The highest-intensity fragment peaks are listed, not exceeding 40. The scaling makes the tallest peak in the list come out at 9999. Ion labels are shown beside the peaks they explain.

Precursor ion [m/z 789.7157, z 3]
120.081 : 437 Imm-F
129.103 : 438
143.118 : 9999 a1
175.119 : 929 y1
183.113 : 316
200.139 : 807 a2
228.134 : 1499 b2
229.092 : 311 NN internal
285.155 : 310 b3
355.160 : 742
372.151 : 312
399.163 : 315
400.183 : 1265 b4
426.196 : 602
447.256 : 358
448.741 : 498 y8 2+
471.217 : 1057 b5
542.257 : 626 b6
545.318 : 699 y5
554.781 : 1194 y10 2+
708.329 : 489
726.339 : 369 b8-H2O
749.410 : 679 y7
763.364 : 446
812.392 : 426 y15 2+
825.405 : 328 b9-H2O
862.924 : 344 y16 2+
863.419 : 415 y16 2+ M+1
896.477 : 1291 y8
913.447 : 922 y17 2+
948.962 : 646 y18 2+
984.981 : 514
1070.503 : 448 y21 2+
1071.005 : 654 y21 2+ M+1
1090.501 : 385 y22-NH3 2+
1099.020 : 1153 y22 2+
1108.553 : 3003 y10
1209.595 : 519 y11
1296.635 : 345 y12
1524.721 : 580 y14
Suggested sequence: [Carbamidomethyl]-IGGDAATTVNNSTPDFGFGGQKR
Est. probability: 85%
Molecular formula: C100H155N31O36; Error: +0.1 ppm; Explained intensity: 88%; Bonds covered: 16 of 22; Measured neutral mass: 2366.125 Da

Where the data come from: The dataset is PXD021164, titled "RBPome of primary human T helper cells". The sample analysed here came from Homo sapiens. The sample: material: CD4+ T helper cells (TH0 culture); treatment: UV crosslinking; extract: oligo-dT RNA interactome capture eluate, RNase treated. The digesting enzyme was trypsin. Instrument: Q Exactive HF (fragmentation by HCD).